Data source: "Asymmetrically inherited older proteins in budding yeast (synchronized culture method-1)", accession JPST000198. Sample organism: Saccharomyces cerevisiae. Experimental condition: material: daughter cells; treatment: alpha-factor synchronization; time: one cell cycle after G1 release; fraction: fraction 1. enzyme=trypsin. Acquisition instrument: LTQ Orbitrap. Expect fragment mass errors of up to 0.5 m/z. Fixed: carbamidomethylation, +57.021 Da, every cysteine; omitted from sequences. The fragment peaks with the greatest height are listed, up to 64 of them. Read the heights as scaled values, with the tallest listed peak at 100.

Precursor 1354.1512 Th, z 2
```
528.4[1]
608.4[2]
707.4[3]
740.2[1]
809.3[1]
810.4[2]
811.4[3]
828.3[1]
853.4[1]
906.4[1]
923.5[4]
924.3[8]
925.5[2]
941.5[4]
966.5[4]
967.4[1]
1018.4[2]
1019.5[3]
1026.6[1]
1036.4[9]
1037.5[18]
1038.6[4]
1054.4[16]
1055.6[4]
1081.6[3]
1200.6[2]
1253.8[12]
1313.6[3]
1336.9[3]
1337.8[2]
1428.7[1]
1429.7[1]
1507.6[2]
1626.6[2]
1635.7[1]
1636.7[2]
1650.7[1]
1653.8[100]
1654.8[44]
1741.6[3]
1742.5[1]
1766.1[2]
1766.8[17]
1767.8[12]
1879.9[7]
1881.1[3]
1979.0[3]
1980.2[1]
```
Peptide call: NSPAEDDVIIPQDILDCVVTNSMR[+6.0201]
Reliability: 0.90
Calculated mass: 2706.2936 Da; Precursor mass error: -2.1 ppm; Share of listed intensity explained: 85%; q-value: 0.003; Protein: Nucleoporin NUP85 (NUP85, P46673); Neutral mass: 2706.288 Da; Order not fixed by the main ion series: N1-S2, P3-D7, P11-D13, L15-R24
Matched peaks:
```
528.4[1] (n/a)
608.4[2] (n/a)
707.4[3] (n/a)
740.2[1] (n/a)
809.3[1] (n/a)
810.4[2] (n/a)
811.4[3] (b8-NH3)
828.3[1] (b8)
853.4[1] (n/a)
906.4[1] (n/a)
923.5[4] (b9-H2O)
924.3[8] (b9-NH3)
925.5[2] (b9-NH3 isotope)
941.5[4] (b9)
966.5[4] (n/a)
967.4[1] (n/a)
1018.4[2] (n/a)
1019.5[3] (n/a)
1026.6[1] (n/a)
1036.4[9] (b10-H2O)
1037.5[18] (b10-NH3)
1038.6[4] (b10-NH3 isotope)
1054.4[16] (b10)
1055.6[4] (n/a)
1081.6[3] (n/a)
1200.6[2] (y10)
1253.8[12] (y22 2+)
1313.6[3] (y11)
1336.9[3] (n/a)
1337.8[2] (n/a)
1428.7[1] (n/a)
1429.7[1] (n/a)
1507.6[2] (n/a)
1626.6[2] (n/a)
1635.7[1] (y14-H2O)
1636.7[2] (y14-NH3)
1650.7[1] (n/a)
1653.8[100] (y14)
1654.8[44] (y14 isotope)
1741.6[3] (n/a)
1742.5[1] (n/a)
1766.1[2] (n/a)
1766.8[17] (y15)
1767.8[12] (y15 isotope)
1879.9[7] (y16)
1881.1[3] (y16 isotope)
1979.0[3] (y17)
1980.2[1] (y17 isotope)
```